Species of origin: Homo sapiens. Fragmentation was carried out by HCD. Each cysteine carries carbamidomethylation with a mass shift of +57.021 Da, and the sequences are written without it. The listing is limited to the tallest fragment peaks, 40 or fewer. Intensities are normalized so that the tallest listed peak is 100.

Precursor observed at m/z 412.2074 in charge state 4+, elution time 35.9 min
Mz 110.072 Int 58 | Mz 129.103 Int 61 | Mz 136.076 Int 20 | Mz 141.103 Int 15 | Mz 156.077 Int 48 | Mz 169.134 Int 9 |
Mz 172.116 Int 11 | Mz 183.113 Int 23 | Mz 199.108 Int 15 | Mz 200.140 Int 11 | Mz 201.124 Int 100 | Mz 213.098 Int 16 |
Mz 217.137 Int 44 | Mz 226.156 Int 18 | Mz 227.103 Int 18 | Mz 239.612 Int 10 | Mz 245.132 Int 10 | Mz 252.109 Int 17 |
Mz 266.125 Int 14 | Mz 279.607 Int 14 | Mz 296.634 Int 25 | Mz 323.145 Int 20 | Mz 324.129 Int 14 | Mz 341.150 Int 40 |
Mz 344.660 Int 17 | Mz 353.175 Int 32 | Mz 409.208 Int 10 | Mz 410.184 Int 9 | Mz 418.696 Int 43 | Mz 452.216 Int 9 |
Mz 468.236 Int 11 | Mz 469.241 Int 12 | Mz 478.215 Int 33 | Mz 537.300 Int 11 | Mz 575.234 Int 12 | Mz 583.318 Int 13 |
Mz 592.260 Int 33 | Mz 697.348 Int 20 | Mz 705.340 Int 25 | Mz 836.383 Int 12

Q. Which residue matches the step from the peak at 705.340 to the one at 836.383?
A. The spacing of 131.043 matches methionine (M), whose residue mass is 131.040.

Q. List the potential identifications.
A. DLKPENIMLNHQGH (prob. 0.99)

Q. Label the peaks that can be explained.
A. 110.072 [immonium H], 156.077 [y1], 199.108 [int. PE-CO], 201.124 [a2], 213.098 [y2], 217.137 [int. IM-CO], 226.156 [int. KP], 227.103 [int. PE], 239.612 [y4(2+)], 245.132 [int. IM], 252.109 [int. NH], 266.125 [int. HQ], 296.634 [y5(2+)], 323.145 [y3-H2O], 324.129 [y3-NH3], 344.660 [y6-NH3(2+)], 353.175 [y6(2+)], 410.184 [y7-NH3(2+)], 418.696 [y7(2+)], 469.241 [int. KPEN], 478.215 [y4], 575.234 [y5-NH3], 592.260 [y5], 697.348 [b6], 705.340 [y6], 836.383 [y7]

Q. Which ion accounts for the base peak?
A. The signal at m/z 201.124 is annotated a2: the first 2 residues (DL), charge 1+, minus CO.

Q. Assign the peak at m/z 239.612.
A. The annotation at m/z 239.612 is y4(2+), which stands for the last 4 residues (HQGH), charge 2+.